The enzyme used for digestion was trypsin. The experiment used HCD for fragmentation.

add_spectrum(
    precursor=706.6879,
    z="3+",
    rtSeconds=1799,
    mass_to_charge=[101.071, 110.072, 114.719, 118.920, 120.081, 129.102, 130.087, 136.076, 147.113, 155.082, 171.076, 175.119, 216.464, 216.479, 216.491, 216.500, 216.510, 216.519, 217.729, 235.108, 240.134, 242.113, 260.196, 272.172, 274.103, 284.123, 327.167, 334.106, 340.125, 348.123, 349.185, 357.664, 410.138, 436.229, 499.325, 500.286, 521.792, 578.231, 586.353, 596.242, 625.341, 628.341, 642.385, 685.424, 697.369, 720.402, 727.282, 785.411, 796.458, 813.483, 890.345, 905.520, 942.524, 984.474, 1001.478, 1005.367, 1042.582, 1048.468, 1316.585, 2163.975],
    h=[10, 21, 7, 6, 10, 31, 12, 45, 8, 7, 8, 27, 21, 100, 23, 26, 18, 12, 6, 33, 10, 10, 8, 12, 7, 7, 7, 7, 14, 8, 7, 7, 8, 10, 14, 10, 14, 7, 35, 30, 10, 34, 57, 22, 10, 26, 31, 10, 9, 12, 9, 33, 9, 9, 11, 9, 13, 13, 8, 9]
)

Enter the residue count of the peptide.
19 residues.

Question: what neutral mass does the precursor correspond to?
Computed: 2117.042 Da. Method: (m/z − 1.00728) × 3.

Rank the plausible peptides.
TRELQSM(ox)ADQEQVSPAAIK
ID confidence: 99%

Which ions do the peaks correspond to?
101.071 (Imm-Q); 129.102 (y1-H2O); 130.087 (y1-NH3); 147.113 (y1); 240.134 (internal PAA); 260.196 (y2); 327.167 (internal SPAA); 334.106 (internal M(ox)AD); 349.185 (b6-H2O^2); 499.325 (y5); 500.286 (b4); 586.353 (y6); 628.341 (b5); 685.424 (y7); 697.369 (b6-H2O); 796.458 (y8-NH3); 813.483 (y8); 942.524 (y9); 984.474 (b9-CH4SO); 1048.468 (b9)

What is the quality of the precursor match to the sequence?
Calc. m/z 706.6880, error -0.2 ppm.